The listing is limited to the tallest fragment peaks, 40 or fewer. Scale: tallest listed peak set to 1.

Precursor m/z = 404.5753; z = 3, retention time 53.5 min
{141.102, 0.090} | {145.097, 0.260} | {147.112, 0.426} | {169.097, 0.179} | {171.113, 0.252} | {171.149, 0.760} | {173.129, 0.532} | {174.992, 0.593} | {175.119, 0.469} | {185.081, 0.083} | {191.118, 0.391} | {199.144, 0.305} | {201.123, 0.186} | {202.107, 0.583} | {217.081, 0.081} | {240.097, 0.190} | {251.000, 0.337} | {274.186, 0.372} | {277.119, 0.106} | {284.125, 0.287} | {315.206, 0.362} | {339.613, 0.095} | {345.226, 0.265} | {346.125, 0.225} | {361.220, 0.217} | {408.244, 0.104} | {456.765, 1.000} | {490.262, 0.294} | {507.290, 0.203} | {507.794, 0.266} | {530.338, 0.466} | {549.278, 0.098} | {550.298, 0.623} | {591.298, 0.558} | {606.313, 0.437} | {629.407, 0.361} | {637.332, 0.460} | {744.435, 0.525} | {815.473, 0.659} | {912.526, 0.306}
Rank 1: VVTPADVK(+57.02)AVR
Estimated confidence: probable
Elemental formula: C53H94N16O16
Intensity explained: 55%
Bonds covered: 9 of 10
Residues whose order the peaks leave open: none
Peak assignments: internal PA-CO 141.10, internal PA 169.10, internal AV 171.11, a2 171.15, internal VT-CO 173.13, y1 175.12, b2 199.14, internal VT 201.12, y2 274.19, internal PAD 284.13, y5 2+ 315.21, y3 345.23, y7 2+ 408.24, y8 2+ 456.77, y9 2+ 507.29, y4 530.34, y5 629.41, y6 744.44, y7 815.47, y8 912.53

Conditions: Protease: trypsin. Fragmentation technique: HCD.